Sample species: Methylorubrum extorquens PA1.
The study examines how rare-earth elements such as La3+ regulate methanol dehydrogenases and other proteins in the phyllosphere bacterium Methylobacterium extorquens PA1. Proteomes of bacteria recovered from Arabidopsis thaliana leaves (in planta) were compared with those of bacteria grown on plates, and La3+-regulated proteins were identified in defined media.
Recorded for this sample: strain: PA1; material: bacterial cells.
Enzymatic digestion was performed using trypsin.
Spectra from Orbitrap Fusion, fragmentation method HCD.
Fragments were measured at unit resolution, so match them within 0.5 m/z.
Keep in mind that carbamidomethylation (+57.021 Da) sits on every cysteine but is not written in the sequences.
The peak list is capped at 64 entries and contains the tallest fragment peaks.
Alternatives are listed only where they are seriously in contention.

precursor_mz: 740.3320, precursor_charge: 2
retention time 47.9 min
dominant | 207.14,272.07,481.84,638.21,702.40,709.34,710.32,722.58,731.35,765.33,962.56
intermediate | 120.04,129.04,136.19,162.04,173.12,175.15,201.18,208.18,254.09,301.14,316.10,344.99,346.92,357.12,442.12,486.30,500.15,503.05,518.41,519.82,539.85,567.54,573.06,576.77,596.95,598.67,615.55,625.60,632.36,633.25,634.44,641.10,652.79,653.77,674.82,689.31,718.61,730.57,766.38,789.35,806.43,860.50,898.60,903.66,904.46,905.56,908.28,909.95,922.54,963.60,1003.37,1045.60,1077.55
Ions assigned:
y(1)	175.15
y(5)	638.21
y(6)	709.34
y(7)	766.38
y(9)	962.56
y(9)²⁺	481.84
y(10)	1077.55
b(5)	518.41
b(3)-H2O	272.07
p-H2O²⁺	731.35
y(9)+i	963.60
ID: DSSIDPVGACVGM[Oxidation]R, confident
Modifications: oxidation on M13
Formula: C58H98N18O23S2
Precursor error: +0.1 ppm
Intensity explained: 25%
Cleavages seen: 6 of 13
Source protein: Transcription termination/antitermination protein NusA (nusA, A0A2N9AQV6)
Precursor neutral mass: 1478.649 Da
Order taken from the database: D1-I4, P6-V7, C10-M13